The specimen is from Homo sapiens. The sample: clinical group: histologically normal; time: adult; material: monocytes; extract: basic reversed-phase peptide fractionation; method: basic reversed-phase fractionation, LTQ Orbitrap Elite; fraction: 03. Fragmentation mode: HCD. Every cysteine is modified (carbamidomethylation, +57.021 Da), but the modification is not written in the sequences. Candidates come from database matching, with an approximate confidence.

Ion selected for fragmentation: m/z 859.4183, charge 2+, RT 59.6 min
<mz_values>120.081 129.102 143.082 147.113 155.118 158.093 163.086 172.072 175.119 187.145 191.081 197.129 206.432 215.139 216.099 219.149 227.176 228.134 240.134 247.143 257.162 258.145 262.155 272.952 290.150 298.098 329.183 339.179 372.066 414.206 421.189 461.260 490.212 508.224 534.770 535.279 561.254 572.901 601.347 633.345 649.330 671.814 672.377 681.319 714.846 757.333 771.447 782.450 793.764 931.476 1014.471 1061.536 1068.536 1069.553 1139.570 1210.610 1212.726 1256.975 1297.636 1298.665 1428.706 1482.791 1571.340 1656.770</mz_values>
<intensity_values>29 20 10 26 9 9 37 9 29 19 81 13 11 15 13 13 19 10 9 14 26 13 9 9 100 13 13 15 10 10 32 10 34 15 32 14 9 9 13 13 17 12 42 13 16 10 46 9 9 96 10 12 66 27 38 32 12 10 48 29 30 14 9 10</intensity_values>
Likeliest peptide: (+43.01)-FVMSAAHCVANVNVR
Probability correct: 99%
Mods: carbamylation on the N-terminus | Elemental formula: C72H116N24O21S2 | Protein: Neutrophil elastase (ELANE, P08246) | Location: 64-78 | Measured neutral mass: 1716.822 Da | Order not fixed by the main ion series: N11-V14
Annotated peaks: b2 (290.150), y8 (931.476), b1 (191.081), y9 (1068.536), y12 (1297.636), y7 (771.447), y6 (672.377), y10 (1139.570), a1 (163.086), b4-18 (490.212), b3 (421.189), y11 (1210.610), y9^2 (534.770), y1 (175.119), F immonium (120.081), y2-17 (257.162), y12^2 (649.330), y13^2 (714.846), b4 (508.224), y5 (601.347), HC internal (298.098), AA internal (143.082), b5-18 (561.254), y1-17 (158.093), a2 (262.155)